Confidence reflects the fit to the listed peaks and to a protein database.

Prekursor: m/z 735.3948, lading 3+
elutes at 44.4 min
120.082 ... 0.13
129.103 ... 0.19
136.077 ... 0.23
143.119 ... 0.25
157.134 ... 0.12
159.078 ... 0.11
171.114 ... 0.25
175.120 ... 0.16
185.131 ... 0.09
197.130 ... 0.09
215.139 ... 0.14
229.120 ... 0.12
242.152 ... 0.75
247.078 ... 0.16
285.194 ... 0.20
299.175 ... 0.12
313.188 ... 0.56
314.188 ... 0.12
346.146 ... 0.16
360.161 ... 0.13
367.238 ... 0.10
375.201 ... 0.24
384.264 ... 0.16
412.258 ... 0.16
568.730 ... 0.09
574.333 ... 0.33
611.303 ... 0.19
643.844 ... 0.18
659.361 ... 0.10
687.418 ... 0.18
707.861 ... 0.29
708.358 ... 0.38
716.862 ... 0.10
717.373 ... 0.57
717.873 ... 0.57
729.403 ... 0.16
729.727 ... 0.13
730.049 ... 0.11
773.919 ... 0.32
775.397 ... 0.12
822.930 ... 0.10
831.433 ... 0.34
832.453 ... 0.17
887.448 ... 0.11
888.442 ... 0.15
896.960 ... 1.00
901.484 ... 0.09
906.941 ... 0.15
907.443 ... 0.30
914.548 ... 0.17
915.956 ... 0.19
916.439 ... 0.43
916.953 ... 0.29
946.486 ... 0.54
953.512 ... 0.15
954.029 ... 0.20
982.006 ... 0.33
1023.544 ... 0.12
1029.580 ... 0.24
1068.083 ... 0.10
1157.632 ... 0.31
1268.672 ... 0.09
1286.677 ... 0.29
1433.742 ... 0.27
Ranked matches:
1) AGLAVMDIFEQDNLLAKAER | 90%
Mods: none | Elemental formula: C96H158N26O31S | Error: +14.4 ppm | Explained intensity: 65% | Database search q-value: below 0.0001 | From protein: 4-aminobutyrate--2-oxoglutarate transaminase (gabT, A0A4V0YQW3) | Residues: 318-337 | Stretches of unproven order: A1-L3, N13-L14, A16-K17, A18-E19
Annotation:
120.082 ... 0.13 immonium F
129.103 ... 0.19 n/a
136.077 ... 0.23 n/a
143.119 ... 0.25 internal GL-CO
157.134 ... 0.12 internal LA-CO
159.078 ... 0.11 n/a
171.114 ... 0.25 internal GL
175.120 ... 0.16 y1
185.131 ... 0.09 internal LA
197.130 ... 0.09 n/a
215.139 ... 0.14 n/a
229.120 ... 0.12 internal DI
242.152 ... 0.75 b3
247.078 ... 0.16 internal MD
285.194 ... 0.20 a4
299.175 ... 0.12 n/a
313.188 ... 0.56 b4
314.188 ... 0.12 n/a
346.146 ... 0.16 internal VMD
360.161 ... 0.13 internal MDI
367.238 ... 0.10 n/a
375.201 ... 0.24 y3
384.264 ... 0.16 a5
412.258 ... 0.16 b5
568.730 ... 0.09 n/a
574.333 ... 0.33 y5
611.303 ... 0.19 n/a
643.844 ... 0.18 y11++
659.361 ... 0.10 n/a
687.418 ... 0.18 y6
707.861 ... 0.29 n/a
708.358 ... 0.38 n/a
716.862 ... 0.10 n/a
717.373 ... 0.57 y12++
717.873 ... 0.57 y12++ iso1
729.403 ... 0.16 n/a
729.727 ... 0.13 n/a
730.049 ... 0.11 n/a
773.919 ... 0.32 y13++
775.397 ... 0.12 n/a
822.930 ... 0.10 n/a
831.433 ... 0.34 y14++
832.453 ... 0.17 n/a
887.448 ... 0.11 n/a
888.442 ... 0.15 y15-NH3++
896.960 ... 1.00 y15++
901.484 ... 0.09 n/a
906.941 ... 0.15 n/a
907.443 ... 0.30 n/a
914.548 ... 0.17 y8
915.956 ... 0.19 n/a
916.439 ... 0.43 n/a
916.953 ... 0.29 n/a
946.486 ... 0.54 y16++
953.512 ... 0.15 n/a
954.029 ... 0.20 n/a
982.006 ... 0.33 y17++
1023.544 ... 0.12 n/a
1029.580 ... 0.24 y9
1068.083 ... 0.10 n/a
1157.632 ... 0.31 y10
1268.672 ... 0.09 y11-H2O
1286.677 ... 0.29 y11
1433.742 ... 0.27 y12

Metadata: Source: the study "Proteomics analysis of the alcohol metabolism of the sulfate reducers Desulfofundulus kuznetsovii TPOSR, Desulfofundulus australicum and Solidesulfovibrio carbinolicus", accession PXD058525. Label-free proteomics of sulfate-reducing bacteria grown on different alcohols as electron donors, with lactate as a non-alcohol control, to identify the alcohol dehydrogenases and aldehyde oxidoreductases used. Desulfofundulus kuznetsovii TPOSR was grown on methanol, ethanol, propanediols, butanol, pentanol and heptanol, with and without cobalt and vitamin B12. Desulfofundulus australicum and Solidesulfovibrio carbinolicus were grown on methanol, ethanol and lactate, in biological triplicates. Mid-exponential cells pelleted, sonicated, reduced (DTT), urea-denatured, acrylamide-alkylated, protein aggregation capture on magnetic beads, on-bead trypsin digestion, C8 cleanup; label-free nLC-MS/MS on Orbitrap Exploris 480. Sample details: material: cells; genotype: wild type; treatment: electron donor: methanol; dose: 20 mM; medium: sulfate basal medium with cobalt and vitamin B12; time: mid-exponential phase. Cleaved with trypsin. Data were collected with HCD fragmentation on Orbitrap Exploris 480.